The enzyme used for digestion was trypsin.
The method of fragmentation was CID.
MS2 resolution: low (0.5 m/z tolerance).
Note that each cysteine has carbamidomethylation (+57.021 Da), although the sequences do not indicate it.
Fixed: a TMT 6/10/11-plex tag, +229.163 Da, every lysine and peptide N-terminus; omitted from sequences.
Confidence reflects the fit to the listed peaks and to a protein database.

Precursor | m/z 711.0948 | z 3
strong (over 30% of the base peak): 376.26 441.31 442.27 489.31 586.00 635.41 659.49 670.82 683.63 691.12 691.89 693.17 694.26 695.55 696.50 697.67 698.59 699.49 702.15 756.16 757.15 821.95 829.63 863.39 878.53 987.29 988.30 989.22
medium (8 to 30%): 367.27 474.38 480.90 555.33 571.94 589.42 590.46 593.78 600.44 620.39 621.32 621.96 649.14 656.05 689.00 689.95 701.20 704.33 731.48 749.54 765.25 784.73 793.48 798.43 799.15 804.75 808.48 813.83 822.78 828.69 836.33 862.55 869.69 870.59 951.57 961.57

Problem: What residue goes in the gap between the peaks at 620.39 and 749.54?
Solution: The gap equals 129.15 and corresponds to glutamate (E), which has a residue mass of 129.04.

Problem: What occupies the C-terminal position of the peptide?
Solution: K, that is, lysine.

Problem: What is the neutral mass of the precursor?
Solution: 2130.263 Da, where the mass equals 3 times (m/z − 1.00728).

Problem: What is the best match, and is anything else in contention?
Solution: EDEKPLVLEMLK [secure, 99%]

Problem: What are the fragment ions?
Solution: y1 (376.26) | b2 (474.38) | b4^2 (480.90) | y2 (489.31) | b6^2 (586.00) | y3 (620.39) | b7^2 (635.41) | b8^2 (691.89) | y4-18 (731.48) | y4 (749.54) | y9^2 (765.25) | b10^2 (821.95) | y10^2 (829.63) | y5 (862.55) | b11-18^2 (869.69) | b11^2 (878.53) | y6 (961.57)

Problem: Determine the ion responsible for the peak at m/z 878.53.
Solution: At m/z 878.53: b11^2, corresponding to the first 11 residues (EDEKPLVLEML), charge 2+.

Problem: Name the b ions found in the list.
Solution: b2, b4, b6, b7, b8, b10 and b11.